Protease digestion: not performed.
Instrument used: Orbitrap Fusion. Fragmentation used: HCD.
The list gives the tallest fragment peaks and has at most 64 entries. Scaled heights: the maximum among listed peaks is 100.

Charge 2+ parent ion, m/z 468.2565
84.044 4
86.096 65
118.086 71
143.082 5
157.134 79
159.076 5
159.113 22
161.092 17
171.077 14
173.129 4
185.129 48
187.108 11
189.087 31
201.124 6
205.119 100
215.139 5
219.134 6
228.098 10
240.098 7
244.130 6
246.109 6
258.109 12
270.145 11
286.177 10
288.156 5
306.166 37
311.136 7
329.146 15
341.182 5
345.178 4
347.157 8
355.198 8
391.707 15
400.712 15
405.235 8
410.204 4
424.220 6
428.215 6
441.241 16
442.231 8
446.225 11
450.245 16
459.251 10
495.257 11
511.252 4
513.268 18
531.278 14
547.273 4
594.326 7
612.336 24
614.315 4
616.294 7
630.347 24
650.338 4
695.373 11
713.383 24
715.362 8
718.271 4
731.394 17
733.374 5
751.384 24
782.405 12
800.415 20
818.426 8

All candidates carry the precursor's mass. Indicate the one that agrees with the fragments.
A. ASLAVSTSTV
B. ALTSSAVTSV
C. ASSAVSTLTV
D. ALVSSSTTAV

Answer: B
For the b and y ions, the match counts are 6 for A, 12 for B, 5 for C and 4 for D.

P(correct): 99%
What each peak is: y2 at 205.119; a2 at 157.134; y1 at 118.086; immonium L/I at 86.096; b2 at 185.129; y3 at 306.166; int. TS at 189.087; b7 at 630.347; y8 at 751.384; b8-H2O at 713.383; b7-H2O at 612.336; b9-H2O at 800.415; b6-H2O at 513.268; int. TS-CO at 161.092; b8 at 731.394; int. TS-H2O at 171.077; b6 at 531.278; y2-H2O at 187.108; b3 at 286.177; precursor-H2O²⁺ at 459.251; int. SSA-H2O at 228.098; b9 at 818.426; b4-H2O at 355.198; y4 at 405.235; int. TSSA at 347.157; b5-H2O at 442.231; int. SSA at 246.109; int. VT at 201.124; y3-H2O at 288.156; int. SA at 159.076; int. LT at 215.139; y8-H2O at 733.374; int. SSAV at 345.178; y7 at 650.338; int. VT-CO at 173.129